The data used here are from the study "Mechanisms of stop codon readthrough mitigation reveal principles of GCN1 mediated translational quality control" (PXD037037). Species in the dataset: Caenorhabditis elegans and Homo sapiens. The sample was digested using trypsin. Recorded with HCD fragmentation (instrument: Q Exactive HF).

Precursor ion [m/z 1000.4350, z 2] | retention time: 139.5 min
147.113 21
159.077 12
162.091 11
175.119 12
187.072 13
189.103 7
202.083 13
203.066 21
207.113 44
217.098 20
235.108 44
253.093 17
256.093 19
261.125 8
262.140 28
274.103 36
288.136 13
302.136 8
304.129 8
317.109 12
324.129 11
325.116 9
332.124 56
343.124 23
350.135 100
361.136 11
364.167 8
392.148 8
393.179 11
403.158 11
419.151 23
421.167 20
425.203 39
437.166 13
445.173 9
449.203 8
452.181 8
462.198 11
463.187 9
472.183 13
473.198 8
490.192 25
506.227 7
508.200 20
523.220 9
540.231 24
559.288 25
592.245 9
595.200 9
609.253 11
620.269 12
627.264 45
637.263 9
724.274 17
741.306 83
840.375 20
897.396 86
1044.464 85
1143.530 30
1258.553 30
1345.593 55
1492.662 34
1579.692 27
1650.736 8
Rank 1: FSDASFSDVFGVNSDYDK - 99%
Elemental formula: C89H122N20O33
Error: +3.6 ppm
Bond coverage: 16 of 17
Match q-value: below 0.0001
From protein: UDP-Glucose Glycoprotein glucosylTransferase (uggt-1, Q9GPA0)
Protein's organism: Caenorhabditis elegans
Neutral mass: 1998.855 Da
Fragment assignments:
y1: 147.113
internal AS: 159.077
internal DA: 187.072
internal NS: 202.083
internal SD: 203.066
a2: 207.113
b2-H2O: 217.098
b2: 235.108
internal SDA-H2O: 256.093
y2: 262.140
internal SDA: 274.103
internal SDV: 302.136
internal NSD: 317.109
b3-H2O: 332.124
b3: 350.135
internal SDAS: 361.136
a4: 393.179
b4-H2O: 403.158
b4: 421.167
y3: 425.203
internal SFSD: 437.166
internal FSDV: 449.203
b5-H2O: 490.192
b5: 508.200
y4: 540.231
y5-H2O: 609.253
y5: 627.264
b6-H2O: 637.263
y6-NH3: 724.274
y6: 741.306
y7: 840.375
y8: 897.396
y9: 1044.464
y10: 1143.530
y11: 1258.553
y12: 1345.593
y13: 1492.662
y14: 1579.692
y15: 1650.736